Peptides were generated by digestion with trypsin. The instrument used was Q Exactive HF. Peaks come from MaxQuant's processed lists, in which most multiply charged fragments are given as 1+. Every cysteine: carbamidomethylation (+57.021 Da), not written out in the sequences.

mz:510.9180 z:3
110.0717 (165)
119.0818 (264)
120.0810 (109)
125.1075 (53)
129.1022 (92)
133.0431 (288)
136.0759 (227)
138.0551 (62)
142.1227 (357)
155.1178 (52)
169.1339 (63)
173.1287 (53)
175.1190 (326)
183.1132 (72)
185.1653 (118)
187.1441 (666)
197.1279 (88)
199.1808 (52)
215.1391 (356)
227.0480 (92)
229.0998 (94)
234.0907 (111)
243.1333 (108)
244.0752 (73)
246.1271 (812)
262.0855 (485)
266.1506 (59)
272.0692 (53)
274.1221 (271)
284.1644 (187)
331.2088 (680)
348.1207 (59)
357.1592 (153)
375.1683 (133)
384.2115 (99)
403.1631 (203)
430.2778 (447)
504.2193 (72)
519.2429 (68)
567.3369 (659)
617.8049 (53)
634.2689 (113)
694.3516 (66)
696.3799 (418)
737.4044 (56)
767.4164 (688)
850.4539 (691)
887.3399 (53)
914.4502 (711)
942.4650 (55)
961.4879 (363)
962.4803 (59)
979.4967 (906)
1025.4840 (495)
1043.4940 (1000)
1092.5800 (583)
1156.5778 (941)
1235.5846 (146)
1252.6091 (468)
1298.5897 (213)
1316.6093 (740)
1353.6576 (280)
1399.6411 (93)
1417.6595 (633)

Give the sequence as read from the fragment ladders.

Precursor m/z 510.9180, charge 3+, neutral mass 1529.732 Da.

Start at 19.018 (water plus a proton) and follow the y series from the C-terminus:
y1 175.1190: +156.1012 = R
y? 331.2088: +156.0898 = a gap that may be R, or G + V (this step gives no order)
y? 430.2778: +99.0690 = V
y? 567.3369: +137.0591 = H
y? 696.3799: +129.0430 = E
y? 767.4164: +71.0365 = A
y? 914.4502: +147.0338 = M(+15.99)
y? 1043.4940: +129.0438 = E
y? 1156.5778: +113.0838 = L/I
y? 1316.6093: +160.0315 = C(+57.02)
y? 1417.6595: +101.0502 = T
Step from the last y ion to MH+: 113.08 = L/I

b series | from N-terminus | start H+ (1.007):
b2 215.1391: +214.1318 = a gap that may be L/I + T (this step gives no order)
b3 375.1683: +160.0292 = C(+57.02)

Partial sequence: LTCLEM[+15.9949]AEHV[gap 156.0898]R. Leu and Ile weigh the same, so both are written L.

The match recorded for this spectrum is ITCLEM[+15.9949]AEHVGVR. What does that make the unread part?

156.0898: GV, 156.090 by calculation
The whole peptide comes to 1529.733 Da, against 1529.732 measured.

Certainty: almost certain
Interpreted peaks: 1043.4940 -> y9, 1156.5778 -> y10, 979.4967 -> y9-CH4SO, 246.1271 -> internal CL-CO, 1316.6093 -> y11, 914.4502 -> y8, 850.4539 -> y8-CH4SO, 767.4164 -> y7, 331.2088 -> y3, 187.1441 -> a2, 567.3369 -> y5, 1417.6595 -> y12, 1092.5800 -> y10-CH4SO, 1025.4840 -> y9-H2O, 262.0855 -> internal TC, 1252.6091 -> y11-CH4SO, 430.2778 -> y4, 696.3799 -> y6, 215.1391 -> b2, 175.1190 -> y1, 133.0431 -> immonium C(cam), 1353.6576 -> y12-CH4SO, 274.1221 -> internal CL, 1298.5897 -> y11-H2O, 403.1631 -> internal CLE, 110.0717 -> immonium H, 357.1592 -> b3-H2O, 375.1683 -> b3, 234.0907 -> internal TC-CO, 243.1333 -> internal LE, 384.2115 -> y7^2+, 1399.6411 -> y12-H2O, 197.1279 -> b2-H2O, 244.0752 -> internal TC-H2O, 348.1207 -> internal EM[+15.9949]A